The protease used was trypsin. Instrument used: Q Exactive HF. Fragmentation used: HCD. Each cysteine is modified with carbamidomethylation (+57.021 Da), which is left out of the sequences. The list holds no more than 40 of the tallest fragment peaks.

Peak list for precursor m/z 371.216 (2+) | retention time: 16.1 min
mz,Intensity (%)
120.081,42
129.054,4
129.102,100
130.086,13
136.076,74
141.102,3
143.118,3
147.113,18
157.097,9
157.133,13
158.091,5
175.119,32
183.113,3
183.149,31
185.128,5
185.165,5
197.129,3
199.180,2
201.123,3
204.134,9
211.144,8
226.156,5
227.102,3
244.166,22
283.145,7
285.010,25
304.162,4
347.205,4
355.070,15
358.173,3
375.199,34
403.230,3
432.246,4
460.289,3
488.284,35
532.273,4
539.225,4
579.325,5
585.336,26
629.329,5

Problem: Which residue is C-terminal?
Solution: Arginine (R).

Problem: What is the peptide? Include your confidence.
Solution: GVPLAER
Estimated confidence: 95%
Also possible: none found

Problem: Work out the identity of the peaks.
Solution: 129.102 [a2] | 157.097 [b2] | 157.133 [internal-LA-CO] | 158.091 [y1-NH3] | 175.119 [y1] | 183.149 [internal-PL-CO] | 185.128 [internal-LA] | 197.129 [internal-VP] | 211.144 [internal-PL] | 226.156 [a3] | 304.162 [y2] | 358.173 [y3-NH3] | 375.199 [y3] | 488.284 [y4] | 585.336 [y5]

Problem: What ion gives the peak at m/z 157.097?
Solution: That's b2 at m/z 157.097, in other words the first 2 residues (GV), charge 1+.

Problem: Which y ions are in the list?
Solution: y1, y2, y3, y4 and y5.